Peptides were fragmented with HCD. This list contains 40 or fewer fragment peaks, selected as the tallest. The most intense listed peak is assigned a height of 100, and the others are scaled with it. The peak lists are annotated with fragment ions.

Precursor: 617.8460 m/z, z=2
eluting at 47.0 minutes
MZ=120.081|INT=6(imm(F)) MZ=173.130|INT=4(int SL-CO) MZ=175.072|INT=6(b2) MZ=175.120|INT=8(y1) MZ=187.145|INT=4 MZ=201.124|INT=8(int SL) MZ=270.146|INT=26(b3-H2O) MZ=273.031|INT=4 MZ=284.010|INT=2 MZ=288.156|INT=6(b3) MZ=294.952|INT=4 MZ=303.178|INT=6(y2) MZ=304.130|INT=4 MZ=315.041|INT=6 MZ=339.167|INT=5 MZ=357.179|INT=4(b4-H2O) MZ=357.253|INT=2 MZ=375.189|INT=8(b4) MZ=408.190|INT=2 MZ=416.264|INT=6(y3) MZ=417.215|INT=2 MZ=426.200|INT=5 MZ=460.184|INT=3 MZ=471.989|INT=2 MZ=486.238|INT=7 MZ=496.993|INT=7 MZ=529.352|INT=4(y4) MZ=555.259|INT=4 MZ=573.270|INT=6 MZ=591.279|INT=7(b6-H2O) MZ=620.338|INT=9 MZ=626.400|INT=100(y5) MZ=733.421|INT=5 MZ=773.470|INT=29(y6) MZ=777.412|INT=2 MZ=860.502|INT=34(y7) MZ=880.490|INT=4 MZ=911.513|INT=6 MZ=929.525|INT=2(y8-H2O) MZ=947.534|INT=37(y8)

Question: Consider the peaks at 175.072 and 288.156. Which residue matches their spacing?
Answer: A residue mass of 113.084, that of leucine or isoleucine (L/I), matches the observed gap of 113.084.

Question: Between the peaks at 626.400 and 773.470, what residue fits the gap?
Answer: Subtraction gives 147.070, which matches the residue mass of phenylalanine (F) (147.068).

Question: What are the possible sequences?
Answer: {"SSLSSFPILQR": 0.99}

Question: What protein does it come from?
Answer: Leucine-rich repeat-containing protein 49 (LRRC49, Q8IUZ0), residues 73 to 83.

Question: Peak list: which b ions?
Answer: b2, b3 and b4.